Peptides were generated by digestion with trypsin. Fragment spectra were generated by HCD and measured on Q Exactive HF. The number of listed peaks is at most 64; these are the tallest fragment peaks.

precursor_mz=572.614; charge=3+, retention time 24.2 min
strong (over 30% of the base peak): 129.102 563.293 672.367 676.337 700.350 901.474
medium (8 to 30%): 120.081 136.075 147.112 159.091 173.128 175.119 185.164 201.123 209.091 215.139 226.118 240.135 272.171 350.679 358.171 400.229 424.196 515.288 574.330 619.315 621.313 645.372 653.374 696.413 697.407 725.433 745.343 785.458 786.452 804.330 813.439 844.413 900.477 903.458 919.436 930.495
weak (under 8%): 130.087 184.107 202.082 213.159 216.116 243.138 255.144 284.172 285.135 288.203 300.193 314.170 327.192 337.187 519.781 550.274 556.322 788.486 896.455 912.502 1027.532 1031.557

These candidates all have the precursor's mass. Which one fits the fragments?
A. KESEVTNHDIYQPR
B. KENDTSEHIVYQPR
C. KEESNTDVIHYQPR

C, that is, KEESNTDVIHYQPR.

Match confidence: 0.99
Peak assignments:
  136.075 Imm-Y
  175.119 y(1)
  240.135 b(2)-H2O
  255.144 y(2)-NH3
  272.171 y(2)
  350.679 y(5)^2
  400.229 y(3)
  563.293 y(4)
  700.350 y(5)
  804.330 b(7)
  813.439 y(6)
  912.502 y(7)
  1027.532 y(8)